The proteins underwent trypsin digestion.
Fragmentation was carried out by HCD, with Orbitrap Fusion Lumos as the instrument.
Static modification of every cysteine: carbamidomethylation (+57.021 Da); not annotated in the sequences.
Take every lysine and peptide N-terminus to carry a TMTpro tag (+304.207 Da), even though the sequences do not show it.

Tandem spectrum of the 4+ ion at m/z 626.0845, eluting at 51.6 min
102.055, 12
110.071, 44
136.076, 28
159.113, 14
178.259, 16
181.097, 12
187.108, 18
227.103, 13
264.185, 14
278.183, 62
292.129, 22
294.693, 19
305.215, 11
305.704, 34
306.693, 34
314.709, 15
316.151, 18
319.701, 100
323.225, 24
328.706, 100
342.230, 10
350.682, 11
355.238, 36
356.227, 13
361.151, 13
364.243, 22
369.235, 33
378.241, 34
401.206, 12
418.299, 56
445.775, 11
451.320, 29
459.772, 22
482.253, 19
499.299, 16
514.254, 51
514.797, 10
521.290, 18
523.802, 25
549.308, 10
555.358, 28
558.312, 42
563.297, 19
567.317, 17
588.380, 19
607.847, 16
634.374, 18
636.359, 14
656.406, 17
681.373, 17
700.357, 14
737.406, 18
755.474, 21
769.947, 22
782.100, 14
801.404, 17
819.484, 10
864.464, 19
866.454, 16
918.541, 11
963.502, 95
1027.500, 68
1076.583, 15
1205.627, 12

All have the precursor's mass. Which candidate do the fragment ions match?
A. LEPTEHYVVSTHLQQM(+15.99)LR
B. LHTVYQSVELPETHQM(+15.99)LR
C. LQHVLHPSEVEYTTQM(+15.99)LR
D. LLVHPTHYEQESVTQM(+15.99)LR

Select B (LHTVYQSVELPETHQM(+15.99)LR).

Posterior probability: 0.99
Ions assigned:
328.706	b3²⁺
319.701	b3-H2O²⁺
963.502	y8-CH4SO
1027.500	y8
278.183	b2²⁺
418.299	b1
514.254	y8²⁺
110.071	imm(H)
558.312	b7-H2O²⁺
378.241	b4²⁺
369.235	b4-H2O²⁺
136.076	imm(Y)
555.358	b2
523.802	b6²⁺
459.772	b5²⁺
292.129	YQ internal
755.474	b4
482.253	y8-CH4SO²⁺
563.297	y4
316.151	SVE internal
187.108	SV internal
737.406	y6-CH4SO
567.317	b7²⁺
801.404	y6
656.406	b3
681.373	b9²⁺
499.299	y4-CH4SO
866.454	y7-CH4SO
607.847	b8-H2O²⁺
1076.583	y9-CH4SO
159.113	SV-CO internal
700.357	y5
636.359	y5-CH4SO
227.103	PE internal
401.206	y6²⁺
1205.627	y10-CH4SO
102.055	imm(E)
305.215	tag ion
350.682	y5²⁺
918.541	b5
514.797	b6-H2O²⁺